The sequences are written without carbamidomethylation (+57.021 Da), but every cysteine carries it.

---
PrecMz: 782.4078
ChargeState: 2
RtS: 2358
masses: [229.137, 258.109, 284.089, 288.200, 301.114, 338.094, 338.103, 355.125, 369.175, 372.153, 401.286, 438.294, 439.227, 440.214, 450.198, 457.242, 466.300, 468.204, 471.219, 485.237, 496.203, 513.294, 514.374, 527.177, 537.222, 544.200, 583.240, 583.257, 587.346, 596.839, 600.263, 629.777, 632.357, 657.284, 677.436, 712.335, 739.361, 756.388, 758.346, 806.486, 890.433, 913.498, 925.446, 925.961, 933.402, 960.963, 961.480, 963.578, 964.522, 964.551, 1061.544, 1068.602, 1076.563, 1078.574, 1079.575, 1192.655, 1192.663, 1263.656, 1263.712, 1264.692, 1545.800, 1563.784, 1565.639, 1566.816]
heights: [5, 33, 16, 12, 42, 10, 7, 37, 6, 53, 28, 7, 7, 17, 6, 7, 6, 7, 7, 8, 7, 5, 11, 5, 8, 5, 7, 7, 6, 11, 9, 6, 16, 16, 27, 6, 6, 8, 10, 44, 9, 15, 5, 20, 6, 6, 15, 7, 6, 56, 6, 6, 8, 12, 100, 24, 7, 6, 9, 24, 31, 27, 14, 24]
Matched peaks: y(9) at 1079.575, y(8) at 964.551, b(4) at 372.153, y(6) at 806.486, b(3) at 301.114, b(4)-NH3 at 355.125, int(GEA) at 258.109, y(3) at 401.286, y(5) at 677.436, y(10) at 1192.655, y(11)^2 at 632.357, b(3)-NH3 at 284.089, b(7) at 657.284, y(2) at 288.200, y(10)^2 at 596.839, y(4) at 514.374, b(8) at 758.346, y(11) at 1263.712, b(6) at 600.263, b(5) at 485.237, b(6)-NH3 at 583.240, b(5)-NH3 at 468.204, a(5) at 457.242, y(9)-H2O at 1061.544
Top candidate: NGEALDGTQ[Deamidated]YILIR
How sure: high
Lower-ranked matches: none in contention
Modifications: deamidation on Q9; Calculated mass: 1562.7940 Da; Error: +4.5 ppm; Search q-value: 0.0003; Neutral mass: 1562.801 Da; Order taken from the database: N1-E3, I13-R14

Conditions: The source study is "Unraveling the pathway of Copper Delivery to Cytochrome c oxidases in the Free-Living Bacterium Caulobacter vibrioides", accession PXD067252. Biological source: Caulobacter vibrioides NA1000. Sample conditions: strain: NA1000; material: whole cells. The digestion used trypsin. Analysis was carried out on timsTOF Pro.